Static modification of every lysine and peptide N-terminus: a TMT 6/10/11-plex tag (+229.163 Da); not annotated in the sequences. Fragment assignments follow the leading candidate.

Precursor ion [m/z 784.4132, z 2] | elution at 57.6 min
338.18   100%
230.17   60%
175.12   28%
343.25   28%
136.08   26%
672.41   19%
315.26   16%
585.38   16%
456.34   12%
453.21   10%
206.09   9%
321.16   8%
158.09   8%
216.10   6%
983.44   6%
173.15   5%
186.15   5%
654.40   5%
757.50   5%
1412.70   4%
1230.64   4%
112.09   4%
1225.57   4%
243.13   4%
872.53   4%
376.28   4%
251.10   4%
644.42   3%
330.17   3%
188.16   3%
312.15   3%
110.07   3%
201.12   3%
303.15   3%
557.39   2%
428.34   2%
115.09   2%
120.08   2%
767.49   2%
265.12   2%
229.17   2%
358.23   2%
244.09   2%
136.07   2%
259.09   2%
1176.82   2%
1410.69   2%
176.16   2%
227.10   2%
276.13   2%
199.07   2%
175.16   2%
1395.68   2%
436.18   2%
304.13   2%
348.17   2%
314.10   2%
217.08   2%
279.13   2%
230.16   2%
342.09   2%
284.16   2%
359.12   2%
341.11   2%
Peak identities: y1+ = 175.12 | y2+ = 338.18 | y3+ = 453.21 | y8+ = 983.44 | y10+ = 1225.57 | b1+ = 343.25 | b2+ = 456.34 | b3+ = 585.38 | b4+ = 672.41 | b6+ = 872.53 | b9+ = 1230.64 | y1-NH3+ = 158.09 | y2-NH3+ = 321.16 | y3-NH3+ = 436.18 | b4-H2O+ = 654.40 | b5-H2O+ = 767.49 | a1+ = 315.26 | a2+ = 428.34 | a3+ = 557.39 | a4+ = 644.42 | internal ES-H2O = 199.07 | internal SL = 201.12 | internal SQ = 216.10 | internal ES = 217.08 | internal LE = 243.13 | internal QD = 244.09 | internal LES-H2O = 312.15 | internal LES = 330.17 | internal QDD = 359.12 | immonium R-NH3 = 112.09 | immonium Y = 136.08 | intact tag = 230.17
Assignment: LLESLSQDDYR, 0.99
Mods: only the fixed ones; Calculated monoisotopic mass: 1566.8092 Da; Matched intensity: 82%; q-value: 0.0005; Residues the ladder does not order: L5-S6, Q7-D8

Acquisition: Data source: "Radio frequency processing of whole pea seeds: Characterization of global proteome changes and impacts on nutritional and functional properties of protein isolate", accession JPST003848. Species of origin: Lathyrus oleraceus subsp. oleraceus. Recorded for this sample: material: seed protein isolate. Protease for the digest: trypsin. Peptides were fragmented with HCD and the spectra were recorded on Q Exactive.